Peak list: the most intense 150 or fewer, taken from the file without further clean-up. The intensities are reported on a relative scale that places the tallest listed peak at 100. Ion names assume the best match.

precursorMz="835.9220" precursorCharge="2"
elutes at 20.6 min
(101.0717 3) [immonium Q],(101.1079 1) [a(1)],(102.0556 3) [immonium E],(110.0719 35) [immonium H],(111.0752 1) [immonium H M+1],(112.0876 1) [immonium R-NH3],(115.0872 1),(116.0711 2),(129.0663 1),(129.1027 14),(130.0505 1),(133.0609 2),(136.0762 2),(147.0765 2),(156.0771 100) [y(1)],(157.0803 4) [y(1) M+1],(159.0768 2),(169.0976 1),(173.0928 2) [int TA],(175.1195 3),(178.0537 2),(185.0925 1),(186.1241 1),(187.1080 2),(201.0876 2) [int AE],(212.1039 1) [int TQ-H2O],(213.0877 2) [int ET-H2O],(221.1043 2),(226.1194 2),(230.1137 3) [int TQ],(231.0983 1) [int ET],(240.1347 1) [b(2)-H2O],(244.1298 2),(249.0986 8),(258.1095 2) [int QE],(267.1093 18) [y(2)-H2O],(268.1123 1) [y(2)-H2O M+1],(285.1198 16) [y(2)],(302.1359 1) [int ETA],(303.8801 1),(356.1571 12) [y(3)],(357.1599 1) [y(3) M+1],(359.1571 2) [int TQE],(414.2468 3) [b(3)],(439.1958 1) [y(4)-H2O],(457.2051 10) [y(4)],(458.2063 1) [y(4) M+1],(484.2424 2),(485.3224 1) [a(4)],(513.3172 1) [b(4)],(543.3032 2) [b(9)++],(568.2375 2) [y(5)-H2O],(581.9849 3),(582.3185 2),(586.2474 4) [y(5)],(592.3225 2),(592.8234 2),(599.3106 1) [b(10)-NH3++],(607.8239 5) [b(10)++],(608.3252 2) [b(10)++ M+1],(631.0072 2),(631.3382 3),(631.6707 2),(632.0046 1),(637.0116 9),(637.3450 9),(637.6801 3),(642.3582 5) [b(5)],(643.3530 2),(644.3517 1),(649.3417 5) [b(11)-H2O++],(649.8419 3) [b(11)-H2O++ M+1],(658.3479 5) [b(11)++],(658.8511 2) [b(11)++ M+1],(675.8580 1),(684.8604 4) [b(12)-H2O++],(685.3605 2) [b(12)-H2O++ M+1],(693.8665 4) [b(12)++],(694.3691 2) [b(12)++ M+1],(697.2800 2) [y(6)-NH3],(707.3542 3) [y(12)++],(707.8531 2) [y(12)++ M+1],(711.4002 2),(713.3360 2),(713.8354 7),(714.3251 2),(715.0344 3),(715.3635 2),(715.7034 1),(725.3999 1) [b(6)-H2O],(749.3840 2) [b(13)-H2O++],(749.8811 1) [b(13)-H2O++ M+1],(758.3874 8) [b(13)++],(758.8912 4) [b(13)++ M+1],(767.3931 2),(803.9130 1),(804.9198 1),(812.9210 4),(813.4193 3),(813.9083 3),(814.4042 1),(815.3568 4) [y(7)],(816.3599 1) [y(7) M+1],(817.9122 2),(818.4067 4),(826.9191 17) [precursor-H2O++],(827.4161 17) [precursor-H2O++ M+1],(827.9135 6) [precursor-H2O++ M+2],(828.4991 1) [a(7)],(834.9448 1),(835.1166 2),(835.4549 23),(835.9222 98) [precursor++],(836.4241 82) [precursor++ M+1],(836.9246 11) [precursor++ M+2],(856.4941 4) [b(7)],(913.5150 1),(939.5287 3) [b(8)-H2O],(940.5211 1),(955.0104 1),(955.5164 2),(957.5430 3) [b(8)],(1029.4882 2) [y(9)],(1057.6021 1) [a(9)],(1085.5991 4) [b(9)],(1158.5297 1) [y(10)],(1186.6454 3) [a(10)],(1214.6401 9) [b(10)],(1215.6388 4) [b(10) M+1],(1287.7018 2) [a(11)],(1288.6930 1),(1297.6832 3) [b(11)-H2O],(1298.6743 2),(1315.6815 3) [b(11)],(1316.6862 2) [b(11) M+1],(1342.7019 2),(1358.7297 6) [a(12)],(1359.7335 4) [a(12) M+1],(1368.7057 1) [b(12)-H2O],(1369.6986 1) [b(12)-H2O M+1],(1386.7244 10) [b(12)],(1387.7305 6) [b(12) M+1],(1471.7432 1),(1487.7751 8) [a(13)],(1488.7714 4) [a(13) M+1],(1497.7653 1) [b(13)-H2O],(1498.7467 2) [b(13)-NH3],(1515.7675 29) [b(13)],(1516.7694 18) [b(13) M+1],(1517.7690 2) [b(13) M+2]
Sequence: KERVETLTQETAEH
How sure: confident
Modifications: none; Chemical formula: C69H115N21O27; Monoisotopic mass: 1669.8271 Da; Error: +1.4 ppm; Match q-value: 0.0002; Precursor neutral mass: 1669.829 Da; Order taken from the database: K1-E2, T6-L7

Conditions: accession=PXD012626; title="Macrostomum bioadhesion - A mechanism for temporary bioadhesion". The sample was obtained from Macrostomum lignano. The sample: strain: DV1; material: tail tissue; extract: deglycosylated. The enzyme used for digestion was Lys-N. MS2 spectra: HCD, acquired on Q Exactive.